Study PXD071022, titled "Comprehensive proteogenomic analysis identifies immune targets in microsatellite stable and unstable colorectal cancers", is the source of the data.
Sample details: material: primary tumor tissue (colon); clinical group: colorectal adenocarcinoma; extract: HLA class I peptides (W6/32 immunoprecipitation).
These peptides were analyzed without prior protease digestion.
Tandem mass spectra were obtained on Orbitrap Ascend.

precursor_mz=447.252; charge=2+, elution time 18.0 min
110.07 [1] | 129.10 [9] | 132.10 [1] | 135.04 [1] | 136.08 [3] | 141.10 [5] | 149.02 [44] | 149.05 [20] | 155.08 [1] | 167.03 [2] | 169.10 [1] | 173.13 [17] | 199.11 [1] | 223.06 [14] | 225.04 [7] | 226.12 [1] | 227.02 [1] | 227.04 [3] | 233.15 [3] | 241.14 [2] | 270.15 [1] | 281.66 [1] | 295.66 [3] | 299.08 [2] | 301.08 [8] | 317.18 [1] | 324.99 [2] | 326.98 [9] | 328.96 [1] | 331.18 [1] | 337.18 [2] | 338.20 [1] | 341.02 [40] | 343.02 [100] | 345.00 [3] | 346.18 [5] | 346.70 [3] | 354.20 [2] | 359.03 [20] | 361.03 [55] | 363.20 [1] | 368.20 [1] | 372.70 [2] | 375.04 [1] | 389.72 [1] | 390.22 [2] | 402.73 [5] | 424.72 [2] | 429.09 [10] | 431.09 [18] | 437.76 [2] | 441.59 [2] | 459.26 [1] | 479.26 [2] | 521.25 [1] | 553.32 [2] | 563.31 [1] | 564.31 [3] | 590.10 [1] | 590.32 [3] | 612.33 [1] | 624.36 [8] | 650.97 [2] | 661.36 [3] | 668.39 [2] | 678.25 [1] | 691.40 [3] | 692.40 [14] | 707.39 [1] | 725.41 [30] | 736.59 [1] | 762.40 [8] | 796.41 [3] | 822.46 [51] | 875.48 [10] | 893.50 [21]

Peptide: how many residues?
9 residues long.

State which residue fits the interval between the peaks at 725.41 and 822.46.
Observed difference: 97.05. Matching residue: proline (P). Residue mass: 97.05.

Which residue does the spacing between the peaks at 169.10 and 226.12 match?
Taking the difference yields 57.02, in agreement with glycine (G), residue mass 57.02.

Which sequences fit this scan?
APGARHATL
ID confidence: high

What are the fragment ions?
Imm-H 110.07, y1+ 132.10, a2+ 141.10, b2+ 169.10, b3+ 226.12, y2+ 233.15, b6++ 295.66, b7++ 331.18, y7-H2O++ 354.20, y7++ 363.20, b8-H2O++ 372.70, y8-H2O++ 402.73, b6+ 590.32, b7+ 661.36, y6+ 668.39, y7-H2O+ 707.39, y7+ 725.41, b8+ 762.40, y8+ 822.46